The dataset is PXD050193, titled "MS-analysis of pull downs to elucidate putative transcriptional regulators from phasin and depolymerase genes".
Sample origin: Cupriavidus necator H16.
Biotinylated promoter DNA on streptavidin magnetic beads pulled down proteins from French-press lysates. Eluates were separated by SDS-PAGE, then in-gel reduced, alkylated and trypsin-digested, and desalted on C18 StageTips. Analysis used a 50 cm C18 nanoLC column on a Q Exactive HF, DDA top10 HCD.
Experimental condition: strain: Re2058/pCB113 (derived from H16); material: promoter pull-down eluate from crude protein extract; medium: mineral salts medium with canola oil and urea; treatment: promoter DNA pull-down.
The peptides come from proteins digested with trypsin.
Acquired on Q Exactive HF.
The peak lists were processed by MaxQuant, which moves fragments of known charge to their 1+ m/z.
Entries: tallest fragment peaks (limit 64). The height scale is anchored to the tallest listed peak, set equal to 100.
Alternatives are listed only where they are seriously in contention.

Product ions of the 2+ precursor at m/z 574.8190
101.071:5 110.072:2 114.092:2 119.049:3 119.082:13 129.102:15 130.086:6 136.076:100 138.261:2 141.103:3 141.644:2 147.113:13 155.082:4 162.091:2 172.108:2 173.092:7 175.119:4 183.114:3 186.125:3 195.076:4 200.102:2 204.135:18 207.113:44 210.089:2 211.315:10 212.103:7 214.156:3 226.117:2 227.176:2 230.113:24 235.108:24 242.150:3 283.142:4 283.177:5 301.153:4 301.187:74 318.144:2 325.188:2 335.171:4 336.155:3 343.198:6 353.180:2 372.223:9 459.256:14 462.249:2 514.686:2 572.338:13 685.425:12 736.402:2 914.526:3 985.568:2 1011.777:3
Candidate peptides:
  YATQLISAPGK: confident
Modifications: none
Matched intensity: 86%
Cleavages seen: 10 of 10
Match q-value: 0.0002
From protein: DUF2950 domain-containing protein (H16_B2075, Q0JZG7)
Species: Cupriavidus necator
Measured neutral mass: 1147.623 Da
Residues whose order the peaks leave open: none
Interpreted peaks:
imm Y	136.076
y3	301.187
a2	207.113
b2	235.108
TQ internal	230.113
y2	204.135
y1-H2O	129.102
y5	459.256
y1	147.113
y6	572.338
y7	685.425
y4	372.223
TQ-H2O internal	212.103
AT internal	173.092
y1-NH3	130.086
TQL internal	343.198
imm Q	101.071
y3-H2O	283.177
PG internal	155.082
ATQ-H2O internal	283.142
ATQ internal	301.153
QL internal	242.150
b3	336.155
y9	914.526
QL-CO internal	214.156
y2-H2O	186.125
APG internal	226.117
TQL-H2O internal	325.188
y10	985.568
LI internal	227.176
b3-H2O	318.144